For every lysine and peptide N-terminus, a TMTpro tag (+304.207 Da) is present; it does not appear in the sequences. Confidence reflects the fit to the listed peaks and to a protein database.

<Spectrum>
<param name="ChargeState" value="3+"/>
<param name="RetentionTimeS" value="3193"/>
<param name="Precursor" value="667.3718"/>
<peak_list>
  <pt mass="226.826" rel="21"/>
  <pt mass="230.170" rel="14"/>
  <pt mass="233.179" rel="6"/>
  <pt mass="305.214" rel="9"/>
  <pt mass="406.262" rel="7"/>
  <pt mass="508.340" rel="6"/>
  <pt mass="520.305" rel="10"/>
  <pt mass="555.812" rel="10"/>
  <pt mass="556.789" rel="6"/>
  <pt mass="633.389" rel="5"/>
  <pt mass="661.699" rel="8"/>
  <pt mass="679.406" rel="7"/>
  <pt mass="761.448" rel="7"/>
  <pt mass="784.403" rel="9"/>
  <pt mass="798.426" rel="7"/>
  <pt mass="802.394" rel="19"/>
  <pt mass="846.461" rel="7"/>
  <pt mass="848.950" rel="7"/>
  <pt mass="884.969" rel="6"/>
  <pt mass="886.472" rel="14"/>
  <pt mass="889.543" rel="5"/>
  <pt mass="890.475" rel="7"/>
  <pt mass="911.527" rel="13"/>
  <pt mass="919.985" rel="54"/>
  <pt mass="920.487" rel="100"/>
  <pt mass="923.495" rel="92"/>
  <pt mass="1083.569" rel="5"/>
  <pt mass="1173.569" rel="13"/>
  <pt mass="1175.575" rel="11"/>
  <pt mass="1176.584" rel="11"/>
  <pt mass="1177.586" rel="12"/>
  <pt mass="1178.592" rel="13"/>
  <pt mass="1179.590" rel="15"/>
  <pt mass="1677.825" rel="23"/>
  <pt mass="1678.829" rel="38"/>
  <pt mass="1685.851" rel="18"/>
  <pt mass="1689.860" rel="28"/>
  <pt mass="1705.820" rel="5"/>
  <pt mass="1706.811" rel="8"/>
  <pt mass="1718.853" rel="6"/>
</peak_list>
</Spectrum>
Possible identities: unassigned

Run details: Enzyme: trypsin. Instrument = Orbitrap Fusion Lumos.